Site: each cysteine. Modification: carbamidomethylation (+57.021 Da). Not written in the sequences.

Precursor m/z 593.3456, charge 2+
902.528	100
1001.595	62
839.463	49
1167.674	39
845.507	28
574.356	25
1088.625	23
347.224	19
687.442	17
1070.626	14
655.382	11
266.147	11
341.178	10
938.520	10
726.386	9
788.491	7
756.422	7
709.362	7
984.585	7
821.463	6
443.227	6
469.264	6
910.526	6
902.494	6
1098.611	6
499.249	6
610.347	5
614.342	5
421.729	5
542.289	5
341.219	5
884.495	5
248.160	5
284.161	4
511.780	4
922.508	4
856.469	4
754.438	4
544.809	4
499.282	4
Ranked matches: {"PSVGGTINIVTK": "firm"}
PTMs: none
Precursor mass error: +0.1 ppm
Residues the ladder does not order: T11-K12
Peak labels: 248.160 [y2], 266.147 [b3-H2O], 284.161 [b3], 341.178 [b4], 341.219 [INI internal], 347.224 [y3], 499.249 [b6], 544.809 [y11^2], 574.356 [y5], 687.442 [y6], 709.362 [b8-NH3], 726.386 [b8], 788.491 [y7], 821.463 [b9-H2O], 839.463 [b9], 845.507 [y8], 902.528 [y9], 938.520 [b10], 984.585 [y10-NH3], 1001.595 [y10], 1070.626 [y11-H2O], 1088.625 [y11]

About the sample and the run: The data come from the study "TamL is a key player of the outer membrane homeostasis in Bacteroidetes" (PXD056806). This sample is of Flavobacterium johnsoniae origin. Conditions of this sample: medium: CYE medium. The protease used was trypsin. Spectra from timsTOF Pro.